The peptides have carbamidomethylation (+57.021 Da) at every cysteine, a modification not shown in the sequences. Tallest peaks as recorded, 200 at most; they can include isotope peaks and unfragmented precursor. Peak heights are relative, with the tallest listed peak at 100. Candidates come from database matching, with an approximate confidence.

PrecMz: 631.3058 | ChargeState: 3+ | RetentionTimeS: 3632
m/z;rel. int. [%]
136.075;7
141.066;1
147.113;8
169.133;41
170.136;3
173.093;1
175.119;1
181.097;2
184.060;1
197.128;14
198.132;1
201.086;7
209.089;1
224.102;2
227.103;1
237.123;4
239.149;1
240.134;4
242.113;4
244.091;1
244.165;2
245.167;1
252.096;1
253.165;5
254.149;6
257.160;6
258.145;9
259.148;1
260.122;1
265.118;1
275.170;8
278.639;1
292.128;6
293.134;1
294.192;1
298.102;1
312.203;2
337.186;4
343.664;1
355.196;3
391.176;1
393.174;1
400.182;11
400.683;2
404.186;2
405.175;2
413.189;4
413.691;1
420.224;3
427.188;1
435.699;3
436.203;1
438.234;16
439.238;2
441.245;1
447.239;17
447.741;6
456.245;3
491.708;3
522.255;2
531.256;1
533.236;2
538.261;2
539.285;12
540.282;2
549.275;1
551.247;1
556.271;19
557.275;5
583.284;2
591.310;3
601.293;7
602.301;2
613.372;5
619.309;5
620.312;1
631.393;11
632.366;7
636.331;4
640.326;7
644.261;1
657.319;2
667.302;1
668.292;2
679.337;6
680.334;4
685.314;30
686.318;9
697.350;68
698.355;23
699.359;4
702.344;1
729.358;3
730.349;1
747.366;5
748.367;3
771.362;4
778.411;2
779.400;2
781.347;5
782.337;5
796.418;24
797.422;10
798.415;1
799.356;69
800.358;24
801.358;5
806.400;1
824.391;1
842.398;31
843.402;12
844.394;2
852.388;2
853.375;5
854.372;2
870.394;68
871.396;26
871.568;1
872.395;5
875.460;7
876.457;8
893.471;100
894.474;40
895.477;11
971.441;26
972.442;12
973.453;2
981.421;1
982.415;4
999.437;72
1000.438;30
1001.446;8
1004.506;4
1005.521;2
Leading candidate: (ac)-LREDENAEPVGTTYQK, 90%
Monoisotopic mass: 1890.8959 Da | Precursor mass error: -0.2 ppm | Matched intensity: 90% | Protein: Drebrin (Dbn1, Q9QXS6) | Organism: Mus musculus
Matched peaks:
136.08	Y immonium
147.11	y1
169.13	PV-CO internal
170.14	PV-CO internal iso1
173.09	AE-CO internal
197.13	PV internal
198.13	PV internal iso1
201.09	AE internal
209.09	EP-H2O internal
227.10	EP internal
237.12	TY-CO internal
242.11	GTT-H2O internal
244.09	EN internal
254.15	PVG internal
257.16	y2-H2O
258.15	y2-NH3
259.15	y2-NH3 iso1
260.12	GTT internal
265.12	TY internal
275.17	y2
278.64	b4++
292.13	YQ internal
293.13	YQ internal iso1
294.19	b2-H2O
312.20	b2
355.20	PVGT internal
391.18	b6-H2O++
393.17	TYQ internal
400.18	b6++
400.68	b6++ iso1
420.22	y3-H2O
427.19	b7-NH3++
435.70	b7++
436.20	b7++ iso1
438.23	y3
439.24	y3 iso1
441.25	b3
447.24	y8++
447.74	y8++ iso1
456.25	PVGTT internal
491.71	b8-NH3++
522.26	y4-NH3
538.26	b4-H2O
539.29	y4
556.27	b4
557.28	b4 iso1
619.31	PVGTTY internal
620.31	PVGTTY internal iso1
640.33	y5
657.32	a5
667.30	b5-H2O
668.29	b5-NH3
679.34	y6-H2O
680.33	y6-H2O iso1
685.31	b5
686.32	b5 iso1
697.35	y6
698.36	y6 iso1
699.36	y6 iso2
771.36	a6
778.41	y7-H2O
781.35	b6-H2O
782.34	b6-NH3
796.42	y7
797.42	y7 iso1
799.36	b6
800.36	b6 iso1
801.36	b6 iso2
842.40	a7
843.40	a7 iso1
852.39	b7-H2O
870.39	b7
871.40	b7 iso1
872.40	b7 iso2
875.46	y8-H2O
876.46	y8-H2O iso1
893.47	y8
894.47	y8 iso1
895.48	y8 iso2
971.44	a8
972.44	a8 iso1
973.45	a8 iso2
981.42	b8-H2O
982.42	b8-NH3
999.44	b8
1000.44	b8 iso1
1001.45	b8 iso2
1004.51	y9-H2O

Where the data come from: Sampled organism(s): Mus musculus. Sample details: material: whole brain lysate immunoprecipitate; treatment: control IgG IP; extract: gel plug in-gel tryptic digest. Digestion protease: trypsin. What were the spectra measured on? Q Exactive Plus.